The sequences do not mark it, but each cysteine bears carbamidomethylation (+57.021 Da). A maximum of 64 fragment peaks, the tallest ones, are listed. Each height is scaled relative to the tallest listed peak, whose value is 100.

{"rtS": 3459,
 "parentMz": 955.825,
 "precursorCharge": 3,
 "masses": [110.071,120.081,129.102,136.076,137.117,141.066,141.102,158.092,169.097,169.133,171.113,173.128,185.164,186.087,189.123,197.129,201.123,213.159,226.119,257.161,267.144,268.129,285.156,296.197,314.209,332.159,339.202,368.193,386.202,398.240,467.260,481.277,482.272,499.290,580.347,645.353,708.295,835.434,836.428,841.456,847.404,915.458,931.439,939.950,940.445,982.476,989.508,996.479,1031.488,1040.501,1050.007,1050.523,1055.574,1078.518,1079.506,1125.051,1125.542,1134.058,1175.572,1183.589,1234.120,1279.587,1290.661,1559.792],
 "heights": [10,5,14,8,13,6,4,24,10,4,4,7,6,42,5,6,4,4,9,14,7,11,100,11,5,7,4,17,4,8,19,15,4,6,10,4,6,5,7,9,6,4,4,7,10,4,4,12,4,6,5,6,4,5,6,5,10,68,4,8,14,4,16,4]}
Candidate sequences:
1. NAVITVPAYFNDSQRQATKDAGQISGL via the M+1 peak, good, 90%
Monoisotopic mass: 2863.4464 Da
Matched intensity: 70%
Bonds covered: 10 of 26
Protein: Stress-70 protein, mitochondrial (HSPA9, P38646)
Location: 188-214
Fragment assignments: 120.081 = F immonium, 136.076 = Y immonium, 141.102 = internal-PA-CO, 158.092 = a2, 169.097 = internal-PA, 169.133 = internal-VP-CO, 171.113 = y2-H2O, 173.128 = internal-TV-CO, 185.164 = internal-VI-CO, 186.087 = b2, 189.123 = y2, 197.129 = internal-VP, 201.123 = internal-TV, 213.159 = internal-VI, 257.161 = a3, 267.144 = b3-H2O, 268.129 = b3-NH3, 285.156 = b3, 296.197 = internal-VIT-H2O, 314.209 = internal-VIT, 332.159 = internal-PAY, 386.202 = internal-GQIS, 398.240 = b4, 481.277 = b5-H2O, 499.290 = b5, 580.347 = b6-H2O, 645.353 = y7, 708.295 = internal-PAYFND, 989.508 = y10, 1050.007 = y19++, 1125.051 = y21-H2O++, 1125.542 = y21-NH3++, 1134.058 = y21++, 1183.589 = y22++, 1234.120 = y23++, 1290.661 = y24++, 1559.792 = y15

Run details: The sample was sourced from Homo sapiens. Recorded for this sample: strain: MCF-7; material: cell lysate; method: SILAC, Q Exactive; silac pair: MCF-7 vs MCF-7 control. Acquired with HCD fragmentation.